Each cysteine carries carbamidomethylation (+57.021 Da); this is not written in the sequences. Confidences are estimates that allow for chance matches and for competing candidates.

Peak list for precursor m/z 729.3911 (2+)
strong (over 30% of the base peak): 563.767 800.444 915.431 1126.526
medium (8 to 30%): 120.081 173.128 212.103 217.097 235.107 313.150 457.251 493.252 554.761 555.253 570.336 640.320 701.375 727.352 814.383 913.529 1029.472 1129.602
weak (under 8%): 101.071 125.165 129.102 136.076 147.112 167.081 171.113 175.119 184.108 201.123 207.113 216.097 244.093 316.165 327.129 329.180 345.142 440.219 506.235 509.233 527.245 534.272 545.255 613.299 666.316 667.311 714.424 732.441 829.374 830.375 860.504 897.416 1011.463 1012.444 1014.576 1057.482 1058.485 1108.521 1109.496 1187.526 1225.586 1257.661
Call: SIQDTIVMIPNAR
Conf.: confident, 99%
Alternative assignments: none
Formula: C62H108N18O20S | Monoisotopic mass: 1456.7708 Da | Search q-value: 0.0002 | Source protein: Uncharacterized protein (PBR_2493, D8DZD3) | Protein's organism: Segatella baroniae | Precursor neutral mass: 1456.768 Da
Ion assignments:
101.071	Imm-Q
173.128	a2
175.119	y1
201.123	b2
327.129	int(QDT-H2O)
329.180	b3
345.142	int(QDT)
457.251	y4
527.245	b5-H2O
545.255	b5
570.336	y5
701.375	y6
800.444	y7
913.529	y8
1014.576	y9
1129.602	y10
1257.661	y11
Another precursor seems to contribute: FSVPNTSSFGGGFR (2+), giving b2 235.107, y5 493.252, y6 640.320, y7 727.352, y8 814.383, y9 915.431, y10 1029.472, y11 1126.526

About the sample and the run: Sample from Segatella baroniae B14. Conditions of this sample: strain: B14; material: cells; medium: M2-B. The sample was digested using trypsin. Recorded with HCD fragmentation (instrument: Q Exactive HF).